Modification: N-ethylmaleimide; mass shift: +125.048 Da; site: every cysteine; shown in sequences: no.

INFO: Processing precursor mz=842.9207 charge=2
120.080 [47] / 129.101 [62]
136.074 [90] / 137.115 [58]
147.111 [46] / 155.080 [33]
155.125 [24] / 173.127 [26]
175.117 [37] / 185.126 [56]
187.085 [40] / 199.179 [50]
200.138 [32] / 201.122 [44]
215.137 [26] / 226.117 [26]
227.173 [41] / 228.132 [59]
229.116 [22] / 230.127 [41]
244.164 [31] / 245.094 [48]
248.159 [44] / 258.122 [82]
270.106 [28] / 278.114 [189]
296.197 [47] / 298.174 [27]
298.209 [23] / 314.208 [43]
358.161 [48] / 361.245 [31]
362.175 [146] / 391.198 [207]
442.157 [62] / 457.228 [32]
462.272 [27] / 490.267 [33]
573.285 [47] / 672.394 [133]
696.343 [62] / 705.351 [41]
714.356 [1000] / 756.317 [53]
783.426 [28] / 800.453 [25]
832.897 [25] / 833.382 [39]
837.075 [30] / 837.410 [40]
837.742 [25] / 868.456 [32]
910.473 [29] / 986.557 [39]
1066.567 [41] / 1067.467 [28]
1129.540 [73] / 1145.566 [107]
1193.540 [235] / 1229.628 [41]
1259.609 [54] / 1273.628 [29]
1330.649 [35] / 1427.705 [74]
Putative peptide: AWPGN(deam)GDSVQPVDITK [85%]
Modified residues: deamidation on N5 | Formula: C74H113N19O26 | Monoisotopic mass: 1683.8104 Da | Precursor error: +9.7 ppm | Intensity explained: 41% | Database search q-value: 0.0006 | Neutral mass: 1683.827 Da | Order not shown by the fragments: A1-W2, N5-D7, S8-V9, P11-D13
Ions assigned:
y1-H2O 129.10
y1 147.11
a2 230.13
y2 248.16
b2 258.12
int. PGN(deam) 270.11
y3 361.25
int. PGN(deam)GD 442.16
y6 672.39
y14-H2O++ 705.35
y14++ 714.36
y7-NH3 783.43
y7 800.45
y9 986.56
y12 1273.63
y13 1330.65
y14 1427.71

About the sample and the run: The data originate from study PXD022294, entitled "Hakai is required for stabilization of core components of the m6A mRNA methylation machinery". The sample is from Drosophila melanogaster. Protein cleavage by trypsin. The fragmentation method was HCD, and the measurements were made on Q Exactive Plus.